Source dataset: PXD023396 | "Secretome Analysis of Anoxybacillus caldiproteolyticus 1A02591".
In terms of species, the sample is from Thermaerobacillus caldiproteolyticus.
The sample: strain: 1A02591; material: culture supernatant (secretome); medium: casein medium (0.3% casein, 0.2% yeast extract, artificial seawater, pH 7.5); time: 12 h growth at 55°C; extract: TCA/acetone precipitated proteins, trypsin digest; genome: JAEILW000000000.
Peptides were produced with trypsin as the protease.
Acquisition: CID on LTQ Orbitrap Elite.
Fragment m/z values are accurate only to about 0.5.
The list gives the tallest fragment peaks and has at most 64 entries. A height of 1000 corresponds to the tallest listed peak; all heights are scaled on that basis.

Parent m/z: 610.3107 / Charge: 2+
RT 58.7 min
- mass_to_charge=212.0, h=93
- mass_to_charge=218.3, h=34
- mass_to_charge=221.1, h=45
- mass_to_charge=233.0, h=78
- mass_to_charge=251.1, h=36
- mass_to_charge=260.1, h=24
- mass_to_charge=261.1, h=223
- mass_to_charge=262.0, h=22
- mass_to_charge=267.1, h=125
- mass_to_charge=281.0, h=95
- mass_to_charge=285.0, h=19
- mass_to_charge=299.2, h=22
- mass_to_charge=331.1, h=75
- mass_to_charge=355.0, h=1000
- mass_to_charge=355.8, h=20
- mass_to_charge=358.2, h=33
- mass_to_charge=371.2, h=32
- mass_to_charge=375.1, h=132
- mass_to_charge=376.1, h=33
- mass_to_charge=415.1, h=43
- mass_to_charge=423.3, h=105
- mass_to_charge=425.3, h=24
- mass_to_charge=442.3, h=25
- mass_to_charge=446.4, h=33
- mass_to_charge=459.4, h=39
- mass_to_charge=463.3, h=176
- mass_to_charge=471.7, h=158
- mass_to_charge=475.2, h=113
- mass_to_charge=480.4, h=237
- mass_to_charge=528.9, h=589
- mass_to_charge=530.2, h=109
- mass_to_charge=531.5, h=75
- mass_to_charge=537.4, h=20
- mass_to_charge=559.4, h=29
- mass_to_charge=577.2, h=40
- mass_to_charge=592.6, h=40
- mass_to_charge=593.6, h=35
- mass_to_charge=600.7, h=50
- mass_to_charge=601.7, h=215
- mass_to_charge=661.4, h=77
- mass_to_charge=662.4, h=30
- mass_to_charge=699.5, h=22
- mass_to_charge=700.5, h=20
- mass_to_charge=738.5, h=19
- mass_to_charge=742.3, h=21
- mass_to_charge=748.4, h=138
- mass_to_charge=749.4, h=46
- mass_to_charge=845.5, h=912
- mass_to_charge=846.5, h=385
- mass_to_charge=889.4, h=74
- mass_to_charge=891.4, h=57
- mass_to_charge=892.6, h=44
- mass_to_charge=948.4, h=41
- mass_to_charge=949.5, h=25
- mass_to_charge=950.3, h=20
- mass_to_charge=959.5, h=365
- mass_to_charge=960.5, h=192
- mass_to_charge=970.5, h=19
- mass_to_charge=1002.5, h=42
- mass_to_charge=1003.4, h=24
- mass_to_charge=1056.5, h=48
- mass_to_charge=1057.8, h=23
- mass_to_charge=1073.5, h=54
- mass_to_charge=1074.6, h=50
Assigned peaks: 218.3 -> y2 | 459.4 -> y4 | 530.2 -> y5 | 661.4 -> y6 | 748.4 -> y7 | 845.5 -> y8 | 423.3 -> y8^2 | 959.5 -> y9 | 480.4 -> y9^2 | 528.9 -> y10^2 | 261.1 -> b2 | 375.1 -> b3 | 889.4 -> b8 | 1002.5 -> b9 | 1073.5 -> b10 | 442.3 -> y4-NH3 | 358.2 -> b3-NH3 | 233.0 -> a2 | 376.1 -> b3+i | 662.4 -> y6+i | 749.4 -> y7+i | 846.5 -> y8+i | 960.5 -> y9+i | 1003.4 -> b9+i
ID: YPNPSMAQLAK
Chance of being right: 0.99
PTMs: none | Molecular formula: C54H86N14O16S | Mass error: +0.1 ppm | Share of listed intensity explained: 56% | Bonds covered: 10 of 10 | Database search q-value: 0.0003 | Protein match: Aminopeptidase (HNR31_000594, A0A7V9Z4D5) | Protein's organism: Thermaerobacillus caldiproteolyticus | Neutral mass: 1218.607 Da | Residues the ladder does not order: none